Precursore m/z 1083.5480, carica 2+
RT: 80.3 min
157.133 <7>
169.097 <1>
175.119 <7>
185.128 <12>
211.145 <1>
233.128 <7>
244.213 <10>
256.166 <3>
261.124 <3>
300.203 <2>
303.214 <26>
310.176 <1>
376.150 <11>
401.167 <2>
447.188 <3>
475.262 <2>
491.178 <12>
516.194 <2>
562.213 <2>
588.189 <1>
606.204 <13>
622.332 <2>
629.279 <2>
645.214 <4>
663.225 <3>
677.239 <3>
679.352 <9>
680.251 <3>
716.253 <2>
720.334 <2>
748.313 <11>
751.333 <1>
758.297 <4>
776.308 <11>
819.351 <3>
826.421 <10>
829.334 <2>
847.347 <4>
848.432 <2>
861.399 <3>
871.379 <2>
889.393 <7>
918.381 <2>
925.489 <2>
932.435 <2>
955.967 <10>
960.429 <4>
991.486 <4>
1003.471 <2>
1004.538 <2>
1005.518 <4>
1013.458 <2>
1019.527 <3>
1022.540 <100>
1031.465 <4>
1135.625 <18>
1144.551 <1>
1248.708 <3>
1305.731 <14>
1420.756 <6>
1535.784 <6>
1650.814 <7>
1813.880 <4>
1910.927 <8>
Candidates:
- ALAPYDDDGLIPVFGFGDKR (prob. 0.99)
Calculated monoisotopic mass: 2165.0793 Da
Error: +1.0 ppm
Matched intensity: 78%
Source protein: Copine, putative (EHI_163260, C4MBJ7)
Residues: 83-102
Taxon: Entamoeba histolytica
Observed mass: 2165.081 Da
Stretches of unproven order: A1-L2, G17-D18
Annotation: [(157.133, "a2"), (169.097, "AP internal"), (175.119, "y1"), (185.128, "b2"), (211.145, "IP internal"), (233.128, "PY-CO internal"), (256.166, "b3"), (261.124, "PY internal"), (303.214, "y2"), (376.150, "PYD internal"), (401.167, "DDGL internal"), (447.188, "APYD internal"), (475.262, "y4"), (491.178, "PYDD internal"), (606.204, "PYDDD internal"), (622.332, "y5"), (663.225, "PYDDDG internal"), (679.352, "y6"), (826.421, "y7"), (918.381, "b9"), (925.489, "y8"), (955.967, "y17^2"), (991.486, "y18^2"), (1003.471, "a10"), (1004.538, "y9-H2O"), (1005.518, "y9-NH3"), (1013.458, "b10-H2O"), (1022.540, "y9"), (1031.465, "b10"), (1135.625, "y10"), (1144.551, "b11"), (1248.708, "y11"), (1305.731, "y12"), (1420.756, "y13"), (1535.784, "y14"), (1650.814, "y15"), (1813.880, "y16"), (1910.927, "y17")]

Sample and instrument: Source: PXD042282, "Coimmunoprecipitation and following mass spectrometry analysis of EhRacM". The origin of the sample is Entamoeba histolytica HM-1:IMSS. Sample conditions: strain: HM-1:IMSS; material: trophozoites; genotype: empty vector (pEhEx-HA mock); treatment: DSP crosslinking; medium: BIS medium; extract: anti-HA co-immunoprecipitation eluate. Protein cleavage by trypsin. Spectra from Orbitrap Fusion Lumos.